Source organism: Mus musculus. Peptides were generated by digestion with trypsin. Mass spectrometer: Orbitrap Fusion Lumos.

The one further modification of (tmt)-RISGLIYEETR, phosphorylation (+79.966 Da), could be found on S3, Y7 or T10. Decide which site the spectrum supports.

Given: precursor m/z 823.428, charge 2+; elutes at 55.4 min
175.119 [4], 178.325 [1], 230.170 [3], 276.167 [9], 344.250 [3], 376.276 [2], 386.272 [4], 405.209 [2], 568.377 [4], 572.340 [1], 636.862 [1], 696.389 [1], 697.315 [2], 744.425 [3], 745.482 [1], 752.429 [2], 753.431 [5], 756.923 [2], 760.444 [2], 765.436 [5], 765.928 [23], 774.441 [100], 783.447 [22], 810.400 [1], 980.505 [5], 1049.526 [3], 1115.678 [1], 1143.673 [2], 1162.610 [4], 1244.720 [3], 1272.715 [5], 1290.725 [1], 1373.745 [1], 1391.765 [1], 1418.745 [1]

The peptide is (tmt)-RIS(ph)GLIYEETR, with the modification on S3. Fits S3, not Y7: y5 at 697.315, y6 at 810.400 and y8 at 980.505. y2 at 276.167, y3 at 405.209 and y8 at 980.505: consistent with S3, not with T10.

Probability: 99%
Explained peaks:
175.119  y1
276.167  y2
405.209  y3
697.315  y5
810.400  y6
980.505  y8
386.272  b1
1049.526  y9-H3PO4
1162.610  y10-H3PO4
568.377  b3-H3PO4
1143.673  b8-H3PO4
572.340  b8-H3PO4(2+)
1272.715  b9-H3PO4
636.862  b9-H3PO4(2+)
774.441  parent-H3PO4(2+)
230.170  cleaved tag